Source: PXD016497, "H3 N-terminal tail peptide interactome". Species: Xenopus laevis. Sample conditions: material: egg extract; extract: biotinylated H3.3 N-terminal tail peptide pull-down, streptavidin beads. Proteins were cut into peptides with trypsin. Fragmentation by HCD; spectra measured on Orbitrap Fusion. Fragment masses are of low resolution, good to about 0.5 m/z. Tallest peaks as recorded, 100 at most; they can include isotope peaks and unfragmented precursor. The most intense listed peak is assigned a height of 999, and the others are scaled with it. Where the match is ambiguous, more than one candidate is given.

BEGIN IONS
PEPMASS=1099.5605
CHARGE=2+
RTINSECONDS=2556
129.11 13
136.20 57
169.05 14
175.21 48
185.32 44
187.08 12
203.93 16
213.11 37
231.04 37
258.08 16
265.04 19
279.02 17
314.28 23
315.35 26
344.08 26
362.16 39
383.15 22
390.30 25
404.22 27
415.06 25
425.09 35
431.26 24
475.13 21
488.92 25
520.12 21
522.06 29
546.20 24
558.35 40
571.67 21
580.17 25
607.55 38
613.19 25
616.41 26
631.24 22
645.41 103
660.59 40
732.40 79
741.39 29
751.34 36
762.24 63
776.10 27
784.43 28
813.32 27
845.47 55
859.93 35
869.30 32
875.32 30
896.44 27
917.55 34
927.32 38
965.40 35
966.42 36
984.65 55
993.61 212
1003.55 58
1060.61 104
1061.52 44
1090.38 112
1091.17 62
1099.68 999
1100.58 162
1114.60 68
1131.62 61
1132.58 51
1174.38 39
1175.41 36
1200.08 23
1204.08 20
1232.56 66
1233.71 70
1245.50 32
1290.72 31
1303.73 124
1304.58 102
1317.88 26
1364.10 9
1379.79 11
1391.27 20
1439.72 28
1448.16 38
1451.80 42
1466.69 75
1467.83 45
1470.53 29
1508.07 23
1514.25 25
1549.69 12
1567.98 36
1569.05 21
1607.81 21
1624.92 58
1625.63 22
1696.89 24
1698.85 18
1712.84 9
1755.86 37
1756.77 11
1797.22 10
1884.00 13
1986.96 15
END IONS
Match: LVTEMGTYATQSALSSSRPAK (99%)
Mods: none
Elemental formula: C93H156N26O33S
Precursor mass error: +0.7 ppm
Backbone bonds with an ion: 13 of 20
Protein's organism: Xenopus laevis
Measured neutral mass: 2197.106 Da
Residues the ladder does not order: L1-V2, T7-Y8, S12-A13, L14-S15, S17-R18, P19-K21
Assigned peaks: y19²⁺ = 993.61; y13 = 1303.73; precursor-H2O²⁺ = 1090.38; y6 = 645.41; y13 iso1 = 1304.58; y11-NH3 = 1114.60; y12 = 1232.56; y11 = 1131.62; y16 = 1624.92; y10 = 1003.55; imm Y = 136.20; y19-H2O²⁺ = 984.65; y8 = 845.47; y11 iso1 = 1132.58; a2 = 185.32; y5 = 558.35; y17 = 1755.86; b2 = 213.11; b9 = 966.42; y15²⁺ = 784.43; y3 = 315.35; b3 = 314.28; b6 = 631.24; y16-NH3 = 1607.81; y1-H2O = 129.11; b18 = 1884.00; y15-H2O = 1549.69; y17 iso1 = 1756.77